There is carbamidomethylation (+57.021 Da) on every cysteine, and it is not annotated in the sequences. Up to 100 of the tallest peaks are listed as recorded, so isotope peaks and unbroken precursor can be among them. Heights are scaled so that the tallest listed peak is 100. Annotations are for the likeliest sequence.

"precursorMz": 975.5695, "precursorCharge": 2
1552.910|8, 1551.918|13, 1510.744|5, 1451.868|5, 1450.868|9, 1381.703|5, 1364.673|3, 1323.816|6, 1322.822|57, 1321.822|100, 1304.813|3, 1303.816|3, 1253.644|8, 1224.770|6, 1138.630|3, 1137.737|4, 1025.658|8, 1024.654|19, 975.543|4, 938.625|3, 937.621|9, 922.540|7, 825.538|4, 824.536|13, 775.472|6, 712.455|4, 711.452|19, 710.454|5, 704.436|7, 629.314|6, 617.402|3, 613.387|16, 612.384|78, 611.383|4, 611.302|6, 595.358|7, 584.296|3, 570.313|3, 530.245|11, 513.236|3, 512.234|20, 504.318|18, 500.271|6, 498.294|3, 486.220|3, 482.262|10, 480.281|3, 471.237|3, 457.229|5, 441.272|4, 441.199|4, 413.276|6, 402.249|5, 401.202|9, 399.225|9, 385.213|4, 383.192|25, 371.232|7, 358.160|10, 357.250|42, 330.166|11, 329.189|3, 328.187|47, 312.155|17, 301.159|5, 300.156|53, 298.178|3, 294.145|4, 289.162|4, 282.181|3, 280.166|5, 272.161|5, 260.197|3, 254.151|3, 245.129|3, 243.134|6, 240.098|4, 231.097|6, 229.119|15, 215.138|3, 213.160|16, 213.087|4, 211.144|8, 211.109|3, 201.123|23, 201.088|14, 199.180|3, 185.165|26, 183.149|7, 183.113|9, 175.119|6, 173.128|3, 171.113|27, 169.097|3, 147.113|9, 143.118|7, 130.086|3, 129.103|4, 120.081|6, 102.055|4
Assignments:
- 175.119: y1
- 289.162: y2
- 402.249: y3
- 612.384: y5
- 711.452: y6
- 824.536: y7
- 937.621: y8
- 1024.654: y9
- 1137.737: y10
- 1224.770: y11
- 1321.822: y12
- 1450.868: y13
- 1551.918: y14
- 171.113: b2
- 300.156: b3
- 399.225: b4
- 500.271: b5
- 629.314: b6
- 595.358: y5-NH3
- 504.318: y9-NH3^2
- 1303.816: y12-H2O
- 482.262: b5-H2O
- 611.302: b6-H2O
- 143.118: a2
- 272.161: a3
- 371.232: a4
- 173.128: int VT-CO
- 183.113: int VT-H2O
- 183.149: int PI-CO
- 185.165: int LV-CO
- 201.088: int AE
- 201.123: int VT
- 211.109: int EV-H2O
- 211.144: int PI
- 213.087: int TE-H2O
- 213.160: int LV
- 229.119: int EV
- 231.097: int TE
- 280.166: int PSL-H2O
- 298.178: int PSL
- 312.155: int EVT-H2O
- 330.166: int EVT
- 401.202: int AEVT
- 413.276: int SLLV
- 498.294: int PSLSL
- 102.055: Imm-E
- 301.159: b3 M+1
- 613.387: y5 M+1
- 712.455: y6 M+1
- 825.538: y7 M+1
- 938.625: y8 M+1
- 1025.658: y9 M+1
- 1304.813: y12-H2O M+1
- 1322.822: y12 M+1
- 1323.816: y12 M+2
- 1451.868: y13 M+1
- 1552.910: y14 M+1
Candidate: VAEVTEPSLSLLVPILNR - 99%
Mods: none
Molecular formula: C88H152N22O27
Monoisotopic mass: 1949.1197 Da
Explained intensity: 71%
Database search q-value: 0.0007
Source protein: [NU+] prion formation protein 1 (NEW1, Q08972)
Residues: 375-392
Organism: Saccharomyces cerevisiae
Precursor neutral mass: 1949.124 Da
Termini: one end was not made by the enzyme
Residues the ladder does not order: V1-A2, P14-I15

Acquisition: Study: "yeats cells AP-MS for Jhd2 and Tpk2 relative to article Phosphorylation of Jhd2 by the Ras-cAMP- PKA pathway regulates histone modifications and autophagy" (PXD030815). The sample was prepared from Saccharomyces cerevisiae. The sample: material: affinity-purified protein complexes from cell lysate; medium: YPD rich medium; time: grown to OD600 1.0; extract: anti-FLAG or IgG bead affinity purification, on-bead trypsin digest. The sample was digested using trypsin. Data were collected with HCD fragmentation on Q Exactive HF.